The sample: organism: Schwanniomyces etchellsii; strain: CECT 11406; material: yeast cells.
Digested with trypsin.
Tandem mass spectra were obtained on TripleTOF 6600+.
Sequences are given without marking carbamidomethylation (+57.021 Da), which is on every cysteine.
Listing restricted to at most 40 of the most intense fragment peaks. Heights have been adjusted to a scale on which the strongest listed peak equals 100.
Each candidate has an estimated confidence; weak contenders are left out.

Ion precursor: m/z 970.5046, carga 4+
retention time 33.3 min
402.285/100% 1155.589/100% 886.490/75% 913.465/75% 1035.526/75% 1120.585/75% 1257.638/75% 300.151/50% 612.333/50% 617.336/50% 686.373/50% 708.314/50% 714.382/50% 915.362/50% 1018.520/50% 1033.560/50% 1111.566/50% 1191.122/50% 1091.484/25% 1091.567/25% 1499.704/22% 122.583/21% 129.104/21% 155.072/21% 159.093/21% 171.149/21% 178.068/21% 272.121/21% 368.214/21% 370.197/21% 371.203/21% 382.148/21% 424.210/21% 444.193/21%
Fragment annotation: 402.285 y(3) +VRK; 1033.560 y(8); 913.465 y(15)(2+); 1091.567 y(18)(2+) +IDQ; 1155.589 y(20)(2+) +AG; 1191.122 y(21)(2+) +A; 300.151 b(3) +AVE; 129.104 y(1)-H2O; 1111.566 y(19)-NH3(2+); 1018.520 b(20)-H2O(2+); 371.203 DVR internal
Peptide call: AVEALFRPSDLGLEAAGIDQTTYNSIIKCDLDVRK - tentative
Observed mass: 3877.989 Da